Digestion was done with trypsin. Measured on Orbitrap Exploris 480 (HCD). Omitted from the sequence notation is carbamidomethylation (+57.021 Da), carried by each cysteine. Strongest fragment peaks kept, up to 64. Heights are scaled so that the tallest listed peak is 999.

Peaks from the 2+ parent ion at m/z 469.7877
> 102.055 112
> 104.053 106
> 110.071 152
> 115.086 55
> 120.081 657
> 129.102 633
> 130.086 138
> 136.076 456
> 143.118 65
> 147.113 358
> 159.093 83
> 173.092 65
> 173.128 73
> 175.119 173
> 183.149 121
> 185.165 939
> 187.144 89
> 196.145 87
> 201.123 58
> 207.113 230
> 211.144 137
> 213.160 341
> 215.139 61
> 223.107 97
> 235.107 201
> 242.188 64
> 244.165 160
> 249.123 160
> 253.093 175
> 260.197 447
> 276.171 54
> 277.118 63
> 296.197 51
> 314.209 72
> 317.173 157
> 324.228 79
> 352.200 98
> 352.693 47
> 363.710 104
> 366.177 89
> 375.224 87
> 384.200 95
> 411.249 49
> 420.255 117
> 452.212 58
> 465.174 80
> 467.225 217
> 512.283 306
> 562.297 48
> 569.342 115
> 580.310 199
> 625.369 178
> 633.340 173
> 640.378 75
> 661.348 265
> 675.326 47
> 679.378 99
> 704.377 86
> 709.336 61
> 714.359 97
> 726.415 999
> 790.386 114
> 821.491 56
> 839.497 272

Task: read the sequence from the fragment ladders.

Precursor m/z = 469.7877, charge = 2+, neutral mass = 937.561 Da.

The y-ion series, read from the C-terminus, with a start of 19.018 (water plus a proton):
y1 147.113: +128.095 = K
y2 260.197: +113.084 = L/I
y3 375.224: +115.027 = D
y4 512.283: +137.059 = H
y5 625.369: +113.086 = L/I
y6 726.415: +101.046 = T
y7 839.497: +113.082 = L/I
Spacing between the final y ion and MH+: 99.07 = V

Starting from a proton (1.007), the b series reads from the N-terminus:
b2 213.160: +212.153 = perhaps L/I + V (order unknown)
b3 314.209: +101.049 = T
b 679.378: +365.169 = a gap of unknown composition
From the end of the b ladder to the whole peptide (MH+, less water): 241.18 = perhaps K + L/I (order unknown)

The matching peptide is VLTIHDLK; 937.560 Da is its calculated mass. The masses do not tell L from I, so that choice is not read from the ladders.

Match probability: 0.99
Interpreted peaks: 147.11 is y1, 260.20 is y2, 375.22 is y3, 512.28 is y4, 625.37 is y5, 726.42 is y6, 363.71 is y6^2, 839.50 is y7, 420.26 is y7^2, 213.16 is b2, 314.21 is b3, 679.38 is b6, 129.10 is y1-H2O, 130.09 is y1-NH3, 242.19 is y2-H2O, 821.49 is y7-H2O, 411.25 is y7-H2O^2, 296.20 is b3-H2O, 185.17 is a2, 187.14 is internal-LT-CO, 215.14 is internal-LT, 253.09 is internal-HD, 352.20 is internal-TIH, 366.18 is internal-IHD, 467.23 is internal-TIHD, 110.07 is imm(H)